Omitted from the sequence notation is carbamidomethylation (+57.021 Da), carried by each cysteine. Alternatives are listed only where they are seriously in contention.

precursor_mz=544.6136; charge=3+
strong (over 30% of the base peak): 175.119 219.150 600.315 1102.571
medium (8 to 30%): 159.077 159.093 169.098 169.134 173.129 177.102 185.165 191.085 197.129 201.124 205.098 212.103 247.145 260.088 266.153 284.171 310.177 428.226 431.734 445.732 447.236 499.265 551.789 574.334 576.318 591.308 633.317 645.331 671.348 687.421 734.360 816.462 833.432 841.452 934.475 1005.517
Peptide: VFGEPPATVTWHYK
Confidence in the match: firm
Other possibilities: none found
Modifications: none; Molecular formula: C79H110N18O20; Mass error: +2.8 ppm; Matched intensity: 58%; Bond coverage: 10 of 13; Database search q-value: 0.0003; Protein match: Hemolin (A0A8R2M820); Measured neutral mass: 1630.819 Da; Order not shown by the fragments: V1-F2, G3-E4, Y13-K14
Identified fragments: 159.093: Imm-W | 169.098: int. PA | 173.129: int. TV-CO | 177.102: int. FG-CO | 201.124: int. TV | 205.098: int. FG | 219.150: a(2) | 247.145: b(2) | 266.153: int. PPA | 310.177: y(2) | 447.236: y(3) | 551.789: y(9)++ | 591.308: y(10)-H2O++ | 600.315: y(10)++ | 633.317: y(4) | 734.360: y(5) | 833.432: y(6) | 934.475: y(7) | 1005.517: y(8) | 1102.571: y(9)

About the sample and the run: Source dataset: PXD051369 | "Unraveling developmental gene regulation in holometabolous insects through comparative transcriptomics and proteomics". Derived from Bombyx mori. Experimental condition: material: whole animal; time: pupa, day 3 post-pupation; stage: pupa. The proteins had been digested by trypsin. Instrument = Orbitrap Exploris 480; fragmentation = HCD.